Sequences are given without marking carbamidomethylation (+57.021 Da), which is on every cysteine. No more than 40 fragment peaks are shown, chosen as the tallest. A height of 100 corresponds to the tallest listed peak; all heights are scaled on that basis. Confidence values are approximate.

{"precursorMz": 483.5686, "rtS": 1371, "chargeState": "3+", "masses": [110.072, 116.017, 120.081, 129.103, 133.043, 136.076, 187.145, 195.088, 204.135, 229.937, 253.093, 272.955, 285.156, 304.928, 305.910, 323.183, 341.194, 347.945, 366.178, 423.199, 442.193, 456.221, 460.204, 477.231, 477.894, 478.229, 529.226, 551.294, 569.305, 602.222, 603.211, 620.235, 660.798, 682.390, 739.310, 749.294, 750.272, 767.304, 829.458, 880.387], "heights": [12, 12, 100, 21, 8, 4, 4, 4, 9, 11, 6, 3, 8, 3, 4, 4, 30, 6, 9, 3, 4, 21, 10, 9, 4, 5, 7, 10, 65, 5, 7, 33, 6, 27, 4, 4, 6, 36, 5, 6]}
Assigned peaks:
204.135 y2 +GK
341.194 y3 +H
456.221 y4 +D
569.305 y5 +L
285.156 y5²⁺
682.390 y6 +I
829.458 y7 +F
660.798 y11²⁺
460.204 b4
620.235 b5 +C
767.304 b6 +F
880.387 b7 +I
129.103 y1-H2O
323.183 y3-H2O
551.294 y5-H2O
442.193 b4-H2O
602.222 b5-H2O
603.211 b5-NH3
749.294 b6-H2O
750.272 b6-NH3
739.310 a6
477.894 p-NH3³⁺
195.088 HG internal
253.093 DH internal
366.178 LDH internal
423.199 LDHG internal
110.072 H immonium
120.081 F immonium
133.043 C(cam) immonium
478.229 p-NH3³⁺ isotope
Peptide matches:
1) KSEDCFILDHGK | 99%
Calculated monoisotopic mass: 1447.6766 Da
Precursor mass error: +5.1 ppm
Explained intensity: 88%
Bond coverage: 8 of 11
Source protein: Gelsolin (GSN, P06396)
Residues: 327-338
Species: Homo sapiens

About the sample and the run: The sample comes from Homo sapiens. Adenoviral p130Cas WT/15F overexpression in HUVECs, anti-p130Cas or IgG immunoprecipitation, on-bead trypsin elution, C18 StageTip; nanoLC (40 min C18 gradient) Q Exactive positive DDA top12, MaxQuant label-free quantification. Recorded for this sample: strain: HUVEC; material: endothelial cell lysate immunoprecipitate; treatment: untreated; time: 0 min; method: nanoLC-MS/MS Q Exactive, label-free DDA. Note that fragmentation was by HCD.